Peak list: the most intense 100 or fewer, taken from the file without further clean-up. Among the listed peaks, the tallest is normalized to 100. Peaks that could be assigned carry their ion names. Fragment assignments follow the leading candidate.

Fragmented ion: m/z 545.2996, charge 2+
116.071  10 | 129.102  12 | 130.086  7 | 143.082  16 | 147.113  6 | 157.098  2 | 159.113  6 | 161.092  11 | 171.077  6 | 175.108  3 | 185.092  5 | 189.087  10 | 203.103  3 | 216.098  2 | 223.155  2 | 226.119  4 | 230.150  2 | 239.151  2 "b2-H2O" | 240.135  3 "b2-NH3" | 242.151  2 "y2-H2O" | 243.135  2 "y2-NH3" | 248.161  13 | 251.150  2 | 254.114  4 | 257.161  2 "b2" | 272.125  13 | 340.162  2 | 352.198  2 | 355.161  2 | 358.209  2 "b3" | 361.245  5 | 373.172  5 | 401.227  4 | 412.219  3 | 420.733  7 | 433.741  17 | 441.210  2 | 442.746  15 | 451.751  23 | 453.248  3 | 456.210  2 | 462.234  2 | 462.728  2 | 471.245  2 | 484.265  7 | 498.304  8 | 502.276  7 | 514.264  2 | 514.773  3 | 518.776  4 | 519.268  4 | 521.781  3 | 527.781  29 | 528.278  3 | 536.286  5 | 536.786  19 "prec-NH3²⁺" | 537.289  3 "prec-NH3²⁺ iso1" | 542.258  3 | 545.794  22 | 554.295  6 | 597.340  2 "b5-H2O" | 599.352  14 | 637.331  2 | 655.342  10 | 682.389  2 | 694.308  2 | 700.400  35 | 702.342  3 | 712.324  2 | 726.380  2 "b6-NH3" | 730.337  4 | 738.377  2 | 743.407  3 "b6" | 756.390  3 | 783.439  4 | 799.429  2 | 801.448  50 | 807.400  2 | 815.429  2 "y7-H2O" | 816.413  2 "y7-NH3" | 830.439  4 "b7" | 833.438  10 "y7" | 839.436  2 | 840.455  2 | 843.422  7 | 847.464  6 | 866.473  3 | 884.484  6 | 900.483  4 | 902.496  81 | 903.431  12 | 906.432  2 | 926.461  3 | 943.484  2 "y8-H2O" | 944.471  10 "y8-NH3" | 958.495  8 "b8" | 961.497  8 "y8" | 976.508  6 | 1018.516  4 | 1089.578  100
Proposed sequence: KQTKEQSQL [90%]
Modifications: none
Theoretical neutral mass: 1088.5826 Da
Explained intensity: 11%
Bonds covered: 6 of 8
Protein: Pre-mRNA-processing-splicing factor 8 (PRPF8, Q6P2Q9)
Precursor neutral mass: 1088.585 Da
Order taken from the database: K4-Q6
Likely co-fragmented peptide: STTTTTHITK/2 at m/z 545.79, with 147.113 y1; 189.087 b2; 248.161 y2; 361.245 y3; 498.304 y4; 599.352 y5; 700.400 y6; 730.337 b7; 801.448 y7; 843.422 b8; 902.496 y8

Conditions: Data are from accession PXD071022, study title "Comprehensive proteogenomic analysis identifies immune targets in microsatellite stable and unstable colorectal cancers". Species of origin: Homo sapiens. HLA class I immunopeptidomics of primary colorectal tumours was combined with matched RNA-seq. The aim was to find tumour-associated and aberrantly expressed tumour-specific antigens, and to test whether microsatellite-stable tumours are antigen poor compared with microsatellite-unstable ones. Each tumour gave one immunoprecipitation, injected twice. Experimental condition: material: primary tumor tissue (colon); clinical group: gastrointestinal stromal tumor; extract: HLA class I peptides (W6/32 immunoprecipitation). The spectra come from peptides that were not subjected to protease digestion. Mass spectrometer: Orbitrap Ascend.